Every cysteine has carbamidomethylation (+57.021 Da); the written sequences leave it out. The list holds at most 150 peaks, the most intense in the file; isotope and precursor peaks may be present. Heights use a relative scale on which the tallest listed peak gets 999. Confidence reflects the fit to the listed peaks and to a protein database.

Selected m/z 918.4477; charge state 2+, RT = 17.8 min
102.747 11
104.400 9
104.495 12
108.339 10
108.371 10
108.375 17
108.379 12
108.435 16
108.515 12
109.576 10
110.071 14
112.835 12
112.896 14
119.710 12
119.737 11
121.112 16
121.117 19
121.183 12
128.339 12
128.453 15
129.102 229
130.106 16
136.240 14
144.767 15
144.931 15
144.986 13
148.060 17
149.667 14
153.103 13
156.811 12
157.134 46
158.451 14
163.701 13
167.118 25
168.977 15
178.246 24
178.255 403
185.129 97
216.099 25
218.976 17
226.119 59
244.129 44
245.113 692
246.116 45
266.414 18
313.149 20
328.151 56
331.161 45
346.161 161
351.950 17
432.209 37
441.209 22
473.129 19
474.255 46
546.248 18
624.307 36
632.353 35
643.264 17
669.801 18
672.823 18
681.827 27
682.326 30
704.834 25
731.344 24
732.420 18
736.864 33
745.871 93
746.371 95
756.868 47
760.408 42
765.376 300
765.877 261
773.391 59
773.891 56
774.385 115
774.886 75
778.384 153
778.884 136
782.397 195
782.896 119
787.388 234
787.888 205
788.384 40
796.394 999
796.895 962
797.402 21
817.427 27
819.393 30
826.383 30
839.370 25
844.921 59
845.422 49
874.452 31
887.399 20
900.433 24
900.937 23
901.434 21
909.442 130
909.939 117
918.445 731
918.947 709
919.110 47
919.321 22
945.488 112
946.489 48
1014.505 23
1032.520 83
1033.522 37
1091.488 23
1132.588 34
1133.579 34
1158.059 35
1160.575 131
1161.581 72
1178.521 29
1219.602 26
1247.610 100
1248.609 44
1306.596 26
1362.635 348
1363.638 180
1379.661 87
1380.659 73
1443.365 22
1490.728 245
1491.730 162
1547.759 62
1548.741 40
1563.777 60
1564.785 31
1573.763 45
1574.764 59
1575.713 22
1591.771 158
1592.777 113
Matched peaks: 796.394 [b16²⁺]; 796.895 [b16²⁺ 13C]; 918.445 [prec²⁺]; 918.947 [prec²⁺ 13C]; 245.113 [y2]; 1362.635 [b14]; 1490.728 [b15]; 787.388 [b16-H2O²⁺]; 787.888 [b16-H2O²⁺ 13C]; 1363.638 [b14 13C]; 1491.730 [b15 13C]; 346.161 [y3]; 1591.771 [b16]; 1160.575 [b12]; 909.442 [prec-H2O²⁺]; 909.939 [prec-H2O²⁺ 13C]; 1592.777 [b16 13C]; 945.488 [b10]; 1247.610 [b13]; 185.129 [b2]; 746.371 [b15²⁺ 13C]; 745.871 [b15²⁺]; 1032.520 [b11]; 1161.581 [b12 13C]; 1563.777 [a16]; 1574.764 [b16-NH3]; 844.921 [b17²⁺]; 328.151 [y3-H2O]; 845.422 [b17²⁺ 13C]; 946.489 [b10 13C]; 474.255 [y4]; 157.134 [a2]; 246.116 [y2 13C]; 1573.763 [b16-H2O]; 331.161 [int. SDK]; 1248.609 [b13 13C]; 244.129 [int. DK]; 760.408 [b7]; 788.384 [b16-H2O²⁺ 13C2]; 432.209 [int. SDKT]; 1033.522 [b11 13C]; 624.307 [b13²⁺]; 632.353 [b6]; 1132.588 [a12]; 736.864 [b15-H2O²⁺]; 1564.785 [a16 13C]; 874.452 [b9]; 682.326 [b14²⁺ 13C]; 826.383 [y16²⁺]; 817.427 [b8]; 681.827 [b14²⁺]; 167.118 [b2-H2O]; 216.099 [int. SQ]; 1014.505 [b11-H2O]; 797.402 [b16²⁺ 13C2]; 313.149 [int. SDK-H2O]; 672.823 [b14-H2O²⁺]; 148.060 [y1]
Rank 1: IASGFRQGGASQSDKTPE
Estimated confidence: 0.99
Mods: none; Elemental formula: C76H122N24O29; Calculated monoisotopic mass: 1834.8810 Da; Matched intensity: 70%; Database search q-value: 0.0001; Protein's organism: Homo sapiens; Measured neutral mass: 1834.881 Da

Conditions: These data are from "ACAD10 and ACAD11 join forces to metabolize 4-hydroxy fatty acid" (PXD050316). The sample analysed here came from Homo sapiens. Conditions of this sample: material: cell lysate affinity pull-down; extract: anti-HA pull-down. Digested with Glu-C. The spectra come from Orbitrap Fusion Lumos, and fragmentation was by HCD.